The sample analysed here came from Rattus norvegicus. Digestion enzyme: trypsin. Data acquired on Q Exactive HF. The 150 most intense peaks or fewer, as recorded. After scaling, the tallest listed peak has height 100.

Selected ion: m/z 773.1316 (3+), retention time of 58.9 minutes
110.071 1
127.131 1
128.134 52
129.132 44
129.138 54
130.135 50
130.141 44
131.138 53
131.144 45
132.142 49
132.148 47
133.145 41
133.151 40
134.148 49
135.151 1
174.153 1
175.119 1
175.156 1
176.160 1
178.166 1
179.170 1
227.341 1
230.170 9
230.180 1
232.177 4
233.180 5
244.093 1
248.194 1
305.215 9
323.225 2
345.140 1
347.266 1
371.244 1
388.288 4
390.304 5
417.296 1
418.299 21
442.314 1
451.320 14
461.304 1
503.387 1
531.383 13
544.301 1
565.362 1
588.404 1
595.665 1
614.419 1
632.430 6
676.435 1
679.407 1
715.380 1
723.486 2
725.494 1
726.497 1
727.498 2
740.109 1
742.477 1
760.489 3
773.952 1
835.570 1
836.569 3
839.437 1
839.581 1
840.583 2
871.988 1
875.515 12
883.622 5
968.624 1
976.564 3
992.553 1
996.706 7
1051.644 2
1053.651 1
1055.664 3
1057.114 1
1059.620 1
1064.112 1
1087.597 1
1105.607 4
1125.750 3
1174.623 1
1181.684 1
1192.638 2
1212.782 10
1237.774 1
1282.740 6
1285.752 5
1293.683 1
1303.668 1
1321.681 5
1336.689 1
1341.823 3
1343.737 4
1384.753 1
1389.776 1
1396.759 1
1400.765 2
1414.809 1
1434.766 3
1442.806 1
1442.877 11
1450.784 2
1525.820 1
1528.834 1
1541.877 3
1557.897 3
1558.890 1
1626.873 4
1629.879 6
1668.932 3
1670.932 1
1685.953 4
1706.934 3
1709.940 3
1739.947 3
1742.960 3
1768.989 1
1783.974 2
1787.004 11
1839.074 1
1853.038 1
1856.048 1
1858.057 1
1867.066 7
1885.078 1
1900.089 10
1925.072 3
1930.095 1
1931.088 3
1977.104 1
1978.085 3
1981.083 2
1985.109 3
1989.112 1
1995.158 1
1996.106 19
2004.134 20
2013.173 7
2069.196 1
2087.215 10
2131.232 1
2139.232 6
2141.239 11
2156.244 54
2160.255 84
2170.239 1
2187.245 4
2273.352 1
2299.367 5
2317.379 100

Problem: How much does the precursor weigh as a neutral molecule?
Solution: The calculation (m/z − 1.00728) × 3 returns 2316.373 Da.

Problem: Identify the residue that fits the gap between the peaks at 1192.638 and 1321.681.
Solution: Gap 129.043: glutamate (E), residue mass 129.043.

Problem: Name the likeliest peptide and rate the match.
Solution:
#1 (tmtpro)-LITQDTESELK(tmtpro)K(tmtpro) (0.99)

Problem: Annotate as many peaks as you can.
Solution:
  127.13 reporter
  128.13 reporter
  129.13 reporter
  129.14 reporter
  130.14 reporter
  130.14 reporter
  131.14 reporter
  131.14 reporter
  132.14 reporter
  132.15 reporter
  133.15 reporter
  133.15 reporter
  134.15 reporter
  135.15 reporter
  305.22 whole tag
  345.14 internal TQD
  390.30 a1
  418.30 b1
  442.31 y2^2+
  451.32 y1
  503.39 a2
  531.38 b2
  614.42 b3-H2O
  632.43 b3
  742.48 b4-H2O
  760.49 b4
  875.52 b5
  883.62 y2
  976.56 b6
  996.71 y3
  1087.60 b7-H2O
  1105.61 b7
  1125.75 y4
  1174.62 b8-H2O
  1192.64 b8
  1212.78 y5
  1293.68 a9
  1303.67 b9-H2O
  1321.68 b9
  1341.82 y6
  1434.77 b10
  1442.88 y7
  1557.90 y8
  1558.89 y8 13C
  1668.93 y9-NH3
  1685.95 y9
  1768.99 y10-H2O
  1787.00 y10
  1839.07 a11
  1867.07 b11
  1900.09 y11
  2317.38 precursor

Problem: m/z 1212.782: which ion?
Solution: The peak at m/z 1212.782 is the ion y5, which here means the last 5 residues (SELKK), charge 1+.